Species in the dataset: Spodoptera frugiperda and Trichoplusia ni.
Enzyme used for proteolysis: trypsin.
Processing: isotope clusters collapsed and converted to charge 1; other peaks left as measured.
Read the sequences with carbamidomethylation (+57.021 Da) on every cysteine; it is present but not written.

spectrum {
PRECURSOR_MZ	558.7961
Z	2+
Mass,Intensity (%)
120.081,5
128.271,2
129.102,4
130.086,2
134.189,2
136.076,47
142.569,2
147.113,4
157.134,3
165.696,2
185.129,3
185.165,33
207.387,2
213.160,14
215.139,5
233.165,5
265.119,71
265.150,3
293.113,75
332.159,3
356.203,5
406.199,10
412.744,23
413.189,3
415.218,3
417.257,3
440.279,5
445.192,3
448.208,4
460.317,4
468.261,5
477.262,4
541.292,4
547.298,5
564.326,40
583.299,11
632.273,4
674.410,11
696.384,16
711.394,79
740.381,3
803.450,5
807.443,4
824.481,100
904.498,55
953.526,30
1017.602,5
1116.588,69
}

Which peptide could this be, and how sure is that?
YELFFNRK
Estimated probability: 99%

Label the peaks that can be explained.
120.08 imm. F, 129.10 y1-H2O, 130.09 y1-NH3, 136.08 imm. Y, 147.11 y1, 265.12 a2, 293.11 b2, 356.20 y5²⁺, 406.20 b3, 412.74 y6²⁺, 417.26 y3, 468.26 y7-H2O²⁺, 477.26 y7²⁺, 547.30 y4-NH3, 564.33 y4, 711.39 y5, 807.44 y6-NH3, 824.48 y6, 953.53 y7, 1116.59 precursor

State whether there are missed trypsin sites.
1, namely after R7.